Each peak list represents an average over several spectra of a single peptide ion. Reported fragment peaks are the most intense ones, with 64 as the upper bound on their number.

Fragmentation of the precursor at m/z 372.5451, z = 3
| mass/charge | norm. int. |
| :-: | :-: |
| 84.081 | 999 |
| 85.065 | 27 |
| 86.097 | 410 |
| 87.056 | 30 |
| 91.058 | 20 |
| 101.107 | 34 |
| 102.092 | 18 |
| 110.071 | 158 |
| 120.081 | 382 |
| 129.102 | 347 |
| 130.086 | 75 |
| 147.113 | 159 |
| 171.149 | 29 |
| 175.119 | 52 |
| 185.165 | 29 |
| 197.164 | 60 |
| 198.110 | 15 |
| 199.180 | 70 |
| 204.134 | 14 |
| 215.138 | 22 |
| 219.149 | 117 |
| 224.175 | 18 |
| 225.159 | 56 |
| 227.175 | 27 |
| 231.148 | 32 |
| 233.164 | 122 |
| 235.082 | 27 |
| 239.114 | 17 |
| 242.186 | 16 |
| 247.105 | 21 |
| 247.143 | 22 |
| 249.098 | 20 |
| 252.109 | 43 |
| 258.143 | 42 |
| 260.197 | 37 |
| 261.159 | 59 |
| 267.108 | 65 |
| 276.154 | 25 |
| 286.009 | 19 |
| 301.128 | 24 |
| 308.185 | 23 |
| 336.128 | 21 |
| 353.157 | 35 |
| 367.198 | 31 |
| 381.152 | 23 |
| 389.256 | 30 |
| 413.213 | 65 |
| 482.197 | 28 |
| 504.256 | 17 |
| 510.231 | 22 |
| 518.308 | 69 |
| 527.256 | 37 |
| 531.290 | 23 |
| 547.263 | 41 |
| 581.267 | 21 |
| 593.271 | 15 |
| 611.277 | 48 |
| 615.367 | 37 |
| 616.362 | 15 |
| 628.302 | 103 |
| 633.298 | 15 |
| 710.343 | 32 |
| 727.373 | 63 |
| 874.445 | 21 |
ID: KLFVTNHEK 0.99
Modified residues: none
Elemental formula: C51H82N14O14
Calculated monoisotopic mass: 1114.6135 Da
Intensity explained: 71%
Bond coverage: 7 of 8
Protein match: Mannose-binding protein A (Mbl1, P39039)
Location: 128-136
Species: Mus musculus
Residues whose order the peaks leave open: K1-L2
Assignments: 84.08 (Imm-K-17) | 86.10 (Imm-L/I) | 87.06 (Imm-N) | 101.11 (a1) | 110.07 (Imm-H) | 120.08 (Imm-F) | 129.10 (y1-18) | 130.09 (y1-17) | 147.11 (y1) | 224.18 (b2-18) | 225.16 (b2-17) | 242.19 (b2) | 258.14 (y2-18) | 276.15 (y2) | 353.16 (internal-TNH) | 381.15 (internal-NHE) | 389.26 (b3) | 413.21 (y3) | 482.20 (internal-TNHE) | 510.23 (y4-17) | 527.26 (y4) | 611.28 (y5-17) | 628.30 (y5) | 710.34 (y6-17) | 727.37 (y6) | 874.45 (y7)

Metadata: The sample comes from Mus musculus. The technique used to fragment the peptides was HCD.